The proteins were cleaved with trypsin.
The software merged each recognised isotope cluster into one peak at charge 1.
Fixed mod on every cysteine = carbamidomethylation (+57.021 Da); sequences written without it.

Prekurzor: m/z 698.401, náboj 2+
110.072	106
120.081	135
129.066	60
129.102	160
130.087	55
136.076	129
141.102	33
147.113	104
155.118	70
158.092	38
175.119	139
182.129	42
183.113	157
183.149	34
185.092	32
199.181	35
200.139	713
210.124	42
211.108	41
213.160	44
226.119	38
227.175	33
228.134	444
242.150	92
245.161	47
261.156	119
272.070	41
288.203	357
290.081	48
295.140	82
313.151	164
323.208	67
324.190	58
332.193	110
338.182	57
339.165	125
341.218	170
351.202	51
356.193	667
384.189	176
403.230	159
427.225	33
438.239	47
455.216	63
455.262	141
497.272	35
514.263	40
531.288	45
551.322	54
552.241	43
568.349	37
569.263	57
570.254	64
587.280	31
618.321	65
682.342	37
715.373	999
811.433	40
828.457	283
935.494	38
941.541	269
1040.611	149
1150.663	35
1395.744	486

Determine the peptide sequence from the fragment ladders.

Converting the precursor at m/z 698.401 (2+) to neutral mass gives 1394.787 Da.

We read the y series from the C-terminus, starting from water plus a proton (19.018):
y1 147.113: +128.095 = K
y2 261.156: +114.043 = N
y3 332.193: +71.037 = A
y4 403.230: +71.037 = A
y5 531.288: +128.058 = Q
y6 618.321: +87.033 = S
y7 715.373: +97.052 = P
y8 828.457: +113.084 = L/I
y9 941.541: +113.084 = L/I
y10 1040.611: +99.070 = V
From the end of the y ladder to the whole peptide (MH+): 355.18 = a gap that this step does not resolve

Start at 1.007 (a proton) and follow the b series from the N-terminus:
b2 228.134: +227.127 = a gap that fits A + R, or L/I + N, or Q + V (order open)
b3 356.193: +128.059 = Q
b4 455.262: +99.069 = V
b5 568.349: +113.087 = L/I

Partial sequence: [227.127 Da]QVLLPSQAANK. Any L could be I.

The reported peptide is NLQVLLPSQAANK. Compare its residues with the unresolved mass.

227.127: NL, 227.127 by calculation
The peptide's calculated mass is 1394.788 Da.

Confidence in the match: 99%
Peak labels: 147.113: y1 | 261.156: y2 | 332.193: y3 | 403.230: y4 | 531.288: y5 | 618.321: y6 | 715.373: y7 | 828.457: y8 | 941.541: y9 | 1040.611: y10 | 228.134: b2 | 356.193: b3 | 455.262: b4 | 568.349: b5 | 129.102: y1-H2O | 130.087: y1-NH3 | 514.263: y5-NH3 | 811.433: y8-NH3 | 1150.663: y11-H2O | 210.124: b2-H2O | 211.108: b2-NH3 | 338.182: b3-H2O | 339.165: b3-NH3 | 438.239: b4-NH3 | 551.322: b5-NH3 | 200.139: a2 | 185.092: int(PS) | 199.181: int(LL-CO) | 213.160: int(VL) | 227.175: int(LL) | 242.150: int(LQ) | 295.140: int(PSQ-H2O) | 313.151: int(PSQ) | 341.218: int(LQV) | 384.189: int(PSQA)